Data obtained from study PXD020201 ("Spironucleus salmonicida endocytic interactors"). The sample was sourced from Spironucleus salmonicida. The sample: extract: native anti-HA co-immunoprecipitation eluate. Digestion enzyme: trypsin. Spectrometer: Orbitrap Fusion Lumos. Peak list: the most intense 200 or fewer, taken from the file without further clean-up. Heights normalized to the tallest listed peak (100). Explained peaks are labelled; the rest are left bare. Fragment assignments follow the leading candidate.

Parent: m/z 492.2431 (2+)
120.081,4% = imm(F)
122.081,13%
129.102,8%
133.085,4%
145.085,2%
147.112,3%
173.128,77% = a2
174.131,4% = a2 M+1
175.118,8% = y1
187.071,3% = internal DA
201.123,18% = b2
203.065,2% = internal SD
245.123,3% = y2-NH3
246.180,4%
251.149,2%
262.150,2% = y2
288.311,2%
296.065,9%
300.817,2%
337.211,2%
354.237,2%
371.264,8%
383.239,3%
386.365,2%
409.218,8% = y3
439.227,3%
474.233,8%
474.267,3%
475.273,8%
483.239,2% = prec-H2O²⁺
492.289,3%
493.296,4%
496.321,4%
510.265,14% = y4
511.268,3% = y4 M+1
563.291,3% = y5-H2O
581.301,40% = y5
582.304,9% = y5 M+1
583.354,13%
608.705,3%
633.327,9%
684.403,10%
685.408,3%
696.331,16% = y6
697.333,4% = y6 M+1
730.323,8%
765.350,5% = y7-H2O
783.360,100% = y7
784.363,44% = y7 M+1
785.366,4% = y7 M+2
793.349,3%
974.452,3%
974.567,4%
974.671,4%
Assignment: SLSDATFSR (0.99)
Calculated mass: 982.4720 Da; Explained intensity: 70%; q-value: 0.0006; Residues whose order the peaks leave open: S1-L2